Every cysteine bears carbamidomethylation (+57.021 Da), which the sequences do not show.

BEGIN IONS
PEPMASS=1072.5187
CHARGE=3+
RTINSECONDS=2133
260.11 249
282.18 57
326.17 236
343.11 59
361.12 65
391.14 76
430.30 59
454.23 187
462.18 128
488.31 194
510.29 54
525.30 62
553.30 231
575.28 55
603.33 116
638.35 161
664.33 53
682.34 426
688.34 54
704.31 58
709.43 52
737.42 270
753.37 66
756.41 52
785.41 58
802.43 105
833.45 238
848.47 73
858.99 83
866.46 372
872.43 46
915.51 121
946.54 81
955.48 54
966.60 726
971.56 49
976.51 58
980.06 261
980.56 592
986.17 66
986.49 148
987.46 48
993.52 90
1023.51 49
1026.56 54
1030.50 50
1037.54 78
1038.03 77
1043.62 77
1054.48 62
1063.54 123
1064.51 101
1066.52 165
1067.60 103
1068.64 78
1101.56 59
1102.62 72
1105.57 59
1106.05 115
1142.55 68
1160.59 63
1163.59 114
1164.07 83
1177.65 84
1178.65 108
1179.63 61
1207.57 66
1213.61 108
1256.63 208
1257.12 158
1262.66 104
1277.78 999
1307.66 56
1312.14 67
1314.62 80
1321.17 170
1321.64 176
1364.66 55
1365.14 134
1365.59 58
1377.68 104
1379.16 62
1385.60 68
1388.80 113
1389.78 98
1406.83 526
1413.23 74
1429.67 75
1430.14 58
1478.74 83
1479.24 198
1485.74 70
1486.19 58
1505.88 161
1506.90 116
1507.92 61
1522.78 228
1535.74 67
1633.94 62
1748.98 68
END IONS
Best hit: MQMALESVDHTAASIEEEAEKIQAN[+0.9840]ELVK, firm
Precursor error: -1.0 ppm; Order taken from the database: M1-Q2, S7-V8, T11-A13, S14-E20, Q23-A24, E26-K29
Assignments: 260.11 b2, 391.14 b3, 462.18 b4, 488.31 y4, 575.28 b5, 603.33 y5, 704.31 b6, 785.41 y7-17, 802.43 y7, 915.51 y8, 1026.56 y9-17, 1037.54 y19^2, 1043.62 y9, 1066.52 precursor-18^3, 1106.05 y20^2, 1163.59 y21^2, 1207.57 b22^2, 1256.63 y23^2, 1312.14 y24-18^2, 1377.68 y25^2, 1385.60 b13, 1413.23 y26^2, 1478.74 y27^2, 1479.24 y27^2+i

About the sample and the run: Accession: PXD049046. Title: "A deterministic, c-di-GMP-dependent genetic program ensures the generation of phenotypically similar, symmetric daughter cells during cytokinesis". The sample comes from Myxococcus xanthus. Experimental condition: material: cells; treatment: biotin 100 µM and cephalexin 35 µg/ml; time: 4 h; medium: 1% CTT liquid medium; extract: streptavidin enrichment of biotinylated proteins, on-bead tryptic digest. The sample was digested using trypsin. Instrument: Orbitrap Exploris 480 (fragmentation by HCD).